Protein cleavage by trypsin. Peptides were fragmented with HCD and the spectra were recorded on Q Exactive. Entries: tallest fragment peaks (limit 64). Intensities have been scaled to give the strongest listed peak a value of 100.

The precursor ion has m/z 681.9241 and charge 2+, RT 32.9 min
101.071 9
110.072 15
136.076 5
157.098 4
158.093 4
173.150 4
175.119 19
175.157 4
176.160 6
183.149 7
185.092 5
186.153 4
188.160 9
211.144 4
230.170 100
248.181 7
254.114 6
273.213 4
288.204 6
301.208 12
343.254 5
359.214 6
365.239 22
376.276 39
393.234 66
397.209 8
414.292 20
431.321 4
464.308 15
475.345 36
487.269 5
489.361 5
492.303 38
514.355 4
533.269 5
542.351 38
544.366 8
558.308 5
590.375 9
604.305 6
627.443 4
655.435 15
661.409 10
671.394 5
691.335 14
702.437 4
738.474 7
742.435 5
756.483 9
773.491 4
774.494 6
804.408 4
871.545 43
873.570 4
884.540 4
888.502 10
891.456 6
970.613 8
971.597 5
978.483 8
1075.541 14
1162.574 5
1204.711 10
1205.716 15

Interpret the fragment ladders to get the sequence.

In neutral form, the 2+ precursor at m/z 681.9241 has a mass of 1361.834 Da.

y ladder, starting at 19.018 for water plus a proton, read from the C-terminus:
y1 376.276: +357.258 = K(+229.16)
y2 475.345: +99.069 = V
y3 590.375: +115.030 = D
y4 661.409: +71.034 = A
y5 774.494: +113.085 = L/I
y6 871.545: +97.051 = P
y7 970.613: +99.068 = V
From the last y ion to the intact peptide (MH+): 392.23 = Y with the terminal +229.16

b ladder as read from the N-terminus, with a proton (1.007) as the base:
b1 393.234: +392.227 = Y with the terminal +229.16
b2 492.303: +99.069 = V
b4 702.437: +210.134 = maybe L/I + P; order not shown
b? 888.502: +186.065 = maybe W, or A + D, or E + G; order not shown
From the final b ion to the whole peptide (MH+ minus water): 456.33 = maybe K(+229.16) + V; order not shown

[+229.1629]-YVPLADVK[+229.1629] is the matched peptide, and its calculated mass is 1361.832 Da. These steps cannot tell L from I.

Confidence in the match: confident, 99%
Assignments: 136.076 is Imm-Y | 183.149 is int(PL-CO) | 211.144 is int(PL) | 230.170 is whole tag | 365.239 is a1 | 376.276 is y1 | 393.234 is b1 | 397.209 is int(PLAD) | 464.308 is a2 | 475.345 is y2 | 492.303 is b2 | 590.375 is y3 | 661.409 is y4 | 702.437 is b4 | 756.483 is y5-H2O | 774.494 is y5 | 871.545 is y6 | 888.502 is b6 | 970.613 is y7